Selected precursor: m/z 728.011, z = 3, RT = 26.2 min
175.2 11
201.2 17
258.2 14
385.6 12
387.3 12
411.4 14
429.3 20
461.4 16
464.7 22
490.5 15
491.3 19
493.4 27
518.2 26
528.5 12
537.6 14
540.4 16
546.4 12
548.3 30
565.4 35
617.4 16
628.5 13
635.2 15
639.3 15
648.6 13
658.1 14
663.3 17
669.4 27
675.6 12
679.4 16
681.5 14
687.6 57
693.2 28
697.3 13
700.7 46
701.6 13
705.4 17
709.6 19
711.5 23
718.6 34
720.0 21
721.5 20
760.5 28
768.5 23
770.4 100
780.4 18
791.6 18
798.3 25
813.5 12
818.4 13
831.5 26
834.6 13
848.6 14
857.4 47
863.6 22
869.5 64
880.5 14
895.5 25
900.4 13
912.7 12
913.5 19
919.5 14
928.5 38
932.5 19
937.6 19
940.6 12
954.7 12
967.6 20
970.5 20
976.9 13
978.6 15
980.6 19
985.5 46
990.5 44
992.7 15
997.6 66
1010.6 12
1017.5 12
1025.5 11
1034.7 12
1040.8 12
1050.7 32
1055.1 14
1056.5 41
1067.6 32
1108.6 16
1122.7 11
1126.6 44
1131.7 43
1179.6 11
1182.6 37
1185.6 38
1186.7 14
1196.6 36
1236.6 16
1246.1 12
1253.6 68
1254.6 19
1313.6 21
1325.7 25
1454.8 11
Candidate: HAGEVAYEAGAEQVTEEHVR
ID confidence: 99%
Competing matches: nothing close
Formula: C92H140N28O34; Calculated mass: 2181.0087 Da; Bond coverage: 13 of 19; Residues the ladder does not order: H1-A6, H18-V19
Ions assigned:
- y6, 770.4
- y8, 997.6
- y7, 869.5
- b8, 857.4
- b10, 985.5
- y9, 1126.6
- b11, 1056.5
- b9, 928.5
- b12, 1185.6
- b6, 565.4
- b10++, 493.4
- y5, 669.4
- y12, 1325.7
- b13, 1313.6
- b8++, 429.3
- y12++, 663.3
- y4, 540.4
- y9-H2O, 1108.6
- y3, 411.4
- b12 isotope, 1186.7
- y1, 175.2
- y13, 1454.8

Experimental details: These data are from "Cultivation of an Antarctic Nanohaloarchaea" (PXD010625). Cleavage enzyme: trypsin. Spectra were acquired on Orbitrap Fusion Lumos. The fragment scans are low resolution (about ±0.5 m/z).